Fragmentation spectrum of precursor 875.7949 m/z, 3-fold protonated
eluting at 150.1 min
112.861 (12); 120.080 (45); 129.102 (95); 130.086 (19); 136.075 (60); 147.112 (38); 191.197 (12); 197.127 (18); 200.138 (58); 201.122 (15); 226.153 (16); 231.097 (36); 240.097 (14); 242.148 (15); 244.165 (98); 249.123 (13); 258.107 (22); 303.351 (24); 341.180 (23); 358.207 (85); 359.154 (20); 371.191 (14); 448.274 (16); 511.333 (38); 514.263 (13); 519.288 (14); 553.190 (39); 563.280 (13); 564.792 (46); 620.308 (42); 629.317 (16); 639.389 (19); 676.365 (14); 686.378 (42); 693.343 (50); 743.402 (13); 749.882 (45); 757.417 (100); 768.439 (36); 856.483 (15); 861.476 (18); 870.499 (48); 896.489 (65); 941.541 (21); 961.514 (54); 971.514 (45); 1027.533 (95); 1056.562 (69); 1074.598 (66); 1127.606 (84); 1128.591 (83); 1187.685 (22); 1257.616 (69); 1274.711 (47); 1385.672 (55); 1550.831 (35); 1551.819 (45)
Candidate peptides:
- RLQIQEQMTEQIADAIANTINPK (prob. 99%)
PTMs: none | Chemical formula: C111H189N33O38S | Theoretical neutral mass: 2624.3592 Da | Share of listed intensity explained: 69% | Bonds covered: 17 of 22 | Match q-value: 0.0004 | Residues whose order the peaks leave open: R1-I4, N18-I20
Explained peaks:
m/z 757.417: y7
m/z 244.165: y2
m/z 129.102: y1-H2O
m/z 1027.533: b8
m/z 358.207: y3
m/z 1127.606: y11
m/z 1128.591: b9
m/z 1056.562: y10
m/z 1257.616: b10
m/z 896.489: b7
m/z 1385.672: b11
m/z 693.343: b11++
m/z 870.499: y8
m/z 564.792: b9++
m/z 749.882: b12++
m/z 686.378: y6
m/z 620.308: b10-H2O++
m/z 511.333: b4
m/z 147.112: y1
m/z 231.097: int. TE
m/z 768.439: b6
m/z 341.180: y3-NH3
m/z 258.107: int. QE
m/z 941.541: y9
m/z 359.154: int. TEQ
m/z 639.389: b5
m/z 130.086: y1-NH3
m/z 226.153: y2-H2O
m/z 629.317: b10++
m/z 242.148: int. LQ
m/z 371.191: int. IQE
m/z 676.365: y13-NH3++
m/z 240.097: int. QE-H2O
m/z 514.263: b8++
Likely interfering peptide: AKFESLIDDLVASTIK, 2+, precursor 875.49. Ions: b2 200.138, y4 448.274, b5 563.280, y9 961.514, y10 1074.598, y11 1187.685, y12 1274.711, y14 1550.831

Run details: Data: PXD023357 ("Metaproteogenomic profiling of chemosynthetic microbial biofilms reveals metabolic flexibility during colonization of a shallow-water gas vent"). Proteins extracted in Laemmli buffer with DTT, sonication, 95 °C, then urea; SDS-PAGE in-gel tryptic digest; label-free nanoLC-MS/MS on C18 with Q Exactive HF, data-dependent top-20 HCD; X!Tandem search against metagenomes. Sample conditions: organism: microbial mat metagenome (Epsilon- and Gammaproteobacteria); material: filamentous microbial biofilm; setting: shallow-water marine gas vent, about 3 m depth; extract: total protein, Laemmli buffer and urea, in-gel trypsin digest; method: label-free nanoLC-MS/MS, C18, Q Exactive HF, data-dependent acquisition. The proteins had been digested by trypsin.